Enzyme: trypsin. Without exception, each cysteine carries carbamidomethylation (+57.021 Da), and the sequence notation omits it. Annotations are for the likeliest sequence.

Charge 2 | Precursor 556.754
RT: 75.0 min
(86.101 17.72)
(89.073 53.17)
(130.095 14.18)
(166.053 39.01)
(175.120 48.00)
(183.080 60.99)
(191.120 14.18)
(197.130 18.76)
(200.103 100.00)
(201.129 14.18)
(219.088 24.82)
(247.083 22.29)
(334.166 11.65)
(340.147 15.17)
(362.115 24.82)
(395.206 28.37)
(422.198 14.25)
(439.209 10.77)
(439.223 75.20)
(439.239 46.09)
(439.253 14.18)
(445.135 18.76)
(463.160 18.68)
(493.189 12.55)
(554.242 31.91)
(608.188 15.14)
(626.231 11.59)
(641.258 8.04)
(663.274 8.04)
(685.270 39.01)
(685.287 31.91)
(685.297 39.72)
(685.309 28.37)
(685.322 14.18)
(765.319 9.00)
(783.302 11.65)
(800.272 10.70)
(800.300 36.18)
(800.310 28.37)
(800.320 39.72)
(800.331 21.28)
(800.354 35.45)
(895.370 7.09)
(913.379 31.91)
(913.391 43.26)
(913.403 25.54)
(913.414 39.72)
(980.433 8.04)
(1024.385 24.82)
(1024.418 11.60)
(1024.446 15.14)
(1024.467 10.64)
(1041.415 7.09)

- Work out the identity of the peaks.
  175.120,y1 +R
439.223,y3 +TY
685.297,y5 +MD
800.320,y6 +D
913.414,y7 +I
200.103,b2 +AQ
422.198,y3-NH3
783.302,y6-NH3
1024.446,y8-NH3
183.080,b2-NH3

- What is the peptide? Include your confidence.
  AQIDMDTYR
Reliability: 0.99
Not ruled out: none

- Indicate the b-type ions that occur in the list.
  b2.